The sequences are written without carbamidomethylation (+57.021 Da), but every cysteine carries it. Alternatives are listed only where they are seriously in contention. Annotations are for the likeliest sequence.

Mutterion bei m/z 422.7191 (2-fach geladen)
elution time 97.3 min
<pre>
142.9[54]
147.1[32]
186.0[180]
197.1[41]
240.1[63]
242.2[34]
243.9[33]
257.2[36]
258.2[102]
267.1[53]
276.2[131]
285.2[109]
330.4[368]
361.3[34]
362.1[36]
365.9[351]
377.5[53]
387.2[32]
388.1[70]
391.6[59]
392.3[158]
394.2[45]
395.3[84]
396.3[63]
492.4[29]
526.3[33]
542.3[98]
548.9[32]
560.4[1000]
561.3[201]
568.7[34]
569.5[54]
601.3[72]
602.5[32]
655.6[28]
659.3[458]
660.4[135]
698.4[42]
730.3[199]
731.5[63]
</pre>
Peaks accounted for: 147.1 y1 | 276.2 y2 | 560.4 y4 | 659.3 y5 | 330.4 y5^2 | 730.3 y6 | 365.9 y6^2 | 186.0 b2 | 285.2 b3 | 569.5 b5 | 698.4 b6 | 258.2 y2-H2O | 395.3 y3-H2O | 542.3 y4-H2O | 267.1 b3-H2O | 257.2 a3 | 561.3 y4 M+1 | 660.4 y5 M+1 | 731.5 y6 M+1
Match: (carb)-AAVFHEK
Confidence: likely

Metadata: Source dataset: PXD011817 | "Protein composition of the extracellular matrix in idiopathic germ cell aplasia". The sample originates from Homo sapiens. Digestion of the proteins employed trypsin. Spectrometer: LTQ Orbitrap. Fragment masses are of low resolution, good to about 0.5 m/z.